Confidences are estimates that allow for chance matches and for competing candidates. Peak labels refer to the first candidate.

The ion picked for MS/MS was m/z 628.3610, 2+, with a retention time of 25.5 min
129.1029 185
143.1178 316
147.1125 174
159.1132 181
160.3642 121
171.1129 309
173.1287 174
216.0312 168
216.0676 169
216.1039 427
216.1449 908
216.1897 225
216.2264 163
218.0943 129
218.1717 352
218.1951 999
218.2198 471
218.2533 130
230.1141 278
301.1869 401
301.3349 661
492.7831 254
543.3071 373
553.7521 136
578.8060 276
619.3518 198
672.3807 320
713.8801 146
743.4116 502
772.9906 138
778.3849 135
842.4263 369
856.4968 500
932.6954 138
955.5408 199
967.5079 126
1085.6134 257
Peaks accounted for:
147.1125,y1 +K
301.1869,y3 +PG
672.3807,y6 +NRT
743.4116,y7 +A
856.4968,y8 +L
492.7831,y9²⁺ +Q
1085.6134,y10 +T
543.3071,y10²⁺
171.1129,b2 +AV
955.5408,b9
129.1029,y1-H2O
143.1178,a2
619.3518,p-H2O²⁺
Ranked matches:
1. AVTQLANRTPGK	almost certain, 99%
Molecular formula: C53H94N18O17
Precursor error: +2.4 ppm
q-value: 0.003

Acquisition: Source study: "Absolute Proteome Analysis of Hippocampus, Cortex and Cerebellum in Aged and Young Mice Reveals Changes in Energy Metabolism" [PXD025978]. The sample material stems from Mus musculus. The sample: strain: C57BL/10J; extract: SDS lysate, MED FASP LysC and trypsin digest. The enzyme used for digestion was trypsin. Mass spectrometer: Q Exactive HF. Fragmentation method: HCD.